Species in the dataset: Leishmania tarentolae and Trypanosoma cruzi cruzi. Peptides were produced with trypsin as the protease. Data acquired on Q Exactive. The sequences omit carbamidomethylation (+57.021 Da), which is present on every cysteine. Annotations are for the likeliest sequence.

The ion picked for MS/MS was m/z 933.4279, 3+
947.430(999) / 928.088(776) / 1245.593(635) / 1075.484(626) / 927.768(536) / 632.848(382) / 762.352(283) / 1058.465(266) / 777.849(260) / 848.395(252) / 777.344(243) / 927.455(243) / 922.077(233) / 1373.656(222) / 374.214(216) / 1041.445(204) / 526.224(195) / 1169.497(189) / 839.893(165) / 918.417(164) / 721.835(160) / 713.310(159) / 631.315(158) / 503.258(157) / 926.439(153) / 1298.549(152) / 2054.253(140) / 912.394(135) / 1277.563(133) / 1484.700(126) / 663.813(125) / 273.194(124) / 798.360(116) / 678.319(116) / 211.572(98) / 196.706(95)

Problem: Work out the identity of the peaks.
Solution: 374.21 [y3 +QAR] | 503.26 [y4 +E] | 631.32 [y5 +Q] | 762.35 [y6 +M] | 947.43 [y8 +GQ] | 1075.48 [y9 +Q] | 1245.59 [y11 +GL] | 1373.66 [y12 +Q] | 526.22 [b4] | 912.39 [b7 +KEE] | 1041.45 [b8 +E] | 1169.50 [b9 +Q] | 713.31 [b11^2 +QQ] | 777.34 [b12^2 +Q] | 1058.47 [y9-NH3] | 678.32 [y12-H2O^2] | 1484.70 [y13-NH3] | 777.85 [b12^2 isotope]

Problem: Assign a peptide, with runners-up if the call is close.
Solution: (pyro)-QREEKEEEQQQQGLQGQMQEQAR
Confidence: very strong, 99%

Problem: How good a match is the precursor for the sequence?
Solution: The mass error is -2.4 ppm, as the calculated m/z is 933.4301.

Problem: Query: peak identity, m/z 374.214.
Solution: For m/z 374.214, the assignment is y3: the last 3 residues (QAR), charge 1+.